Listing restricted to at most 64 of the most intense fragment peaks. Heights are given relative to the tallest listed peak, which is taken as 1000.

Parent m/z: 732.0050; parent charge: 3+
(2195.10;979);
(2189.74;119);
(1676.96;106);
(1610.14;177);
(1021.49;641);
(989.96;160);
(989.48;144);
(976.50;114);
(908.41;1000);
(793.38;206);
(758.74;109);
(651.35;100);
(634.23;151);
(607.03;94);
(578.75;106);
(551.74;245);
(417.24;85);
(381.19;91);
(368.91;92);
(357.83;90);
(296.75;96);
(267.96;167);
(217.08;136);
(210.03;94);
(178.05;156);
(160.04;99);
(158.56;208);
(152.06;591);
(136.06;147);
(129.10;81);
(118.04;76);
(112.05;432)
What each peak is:
908.41 → y7
1021.49 → y8
551.74 → b10^2
793.38 → y6
989.48 → y17^2
217.08 → b2
578.75 → b11-17^2
417.24 → y3
Candidate: SEQETRGANEAIDFNDELR (probable, 90%)
Molecular formula: C89H140N28O37
Intensity explained: 36%
Bonds covered: 6 of 18
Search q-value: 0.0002
From protein: Lysine--tRNA ligase, heat inducible (lysU, P0A8N6)
Protein positions: 2-20
Taxon: Escherichia coli
Stretches of unproven order: S1-E2, Q3-E10, F14-D16, E17-R19

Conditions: Source species: Escherichia coli. Digestion enzyme: trypsin. Mass spectrometer: Q Exactive Plus. Where isotope peaks gave a fragment's charge, it was converted to its singly charged m/z.